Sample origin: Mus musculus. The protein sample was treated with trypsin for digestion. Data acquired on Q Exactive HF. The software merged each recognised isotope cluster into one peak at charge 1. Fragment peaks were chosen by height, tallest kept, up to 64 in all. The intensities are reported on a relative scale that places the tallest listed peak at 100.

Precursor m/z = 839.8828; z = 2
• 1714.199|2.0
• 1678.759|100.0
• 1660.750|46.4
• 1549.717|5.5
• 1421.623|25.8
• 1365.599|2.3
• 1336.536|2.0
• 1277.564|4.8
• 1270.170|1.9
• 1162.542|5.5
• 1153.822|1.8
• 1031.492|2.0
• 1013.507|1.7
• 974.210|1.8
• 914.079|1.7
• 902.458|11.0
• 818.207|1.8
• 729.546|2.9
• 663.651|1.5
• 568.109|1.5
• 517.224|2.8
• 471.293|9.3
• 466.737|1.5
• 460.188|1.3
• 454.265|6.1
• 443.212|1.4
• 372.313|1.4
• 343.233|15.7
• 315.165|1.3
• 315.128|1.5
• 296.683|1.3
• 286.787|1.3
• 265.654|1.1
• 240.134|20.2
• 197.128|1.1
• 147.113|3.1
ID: EKGSDMESTQDQPVK
Confidence: firm
Mods: none
Intensity explained: 73%
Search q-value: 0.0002
From protein: Glycylpeptide N-tetradecanoyltransferase 1 (Nmt1, O70310)
Species: Mus musculus
Observed mass: 1677.751 Da
Residues the ladder does not order: S8-D11, P13-V14
Peak identities:
precursor: 1678.759
y13: 1421.623
b2-18: 240.134
y3: 343.233
y8: 902.458
y4: 471.293
y4-17: 454.265
y10: 1162.542
y14: 1549.717
y11: 1277.564
y1: 147.113
b5: 517.224
y9: 1031.492
b12: 1336.536
b3: 315.165
internal PV: 197.128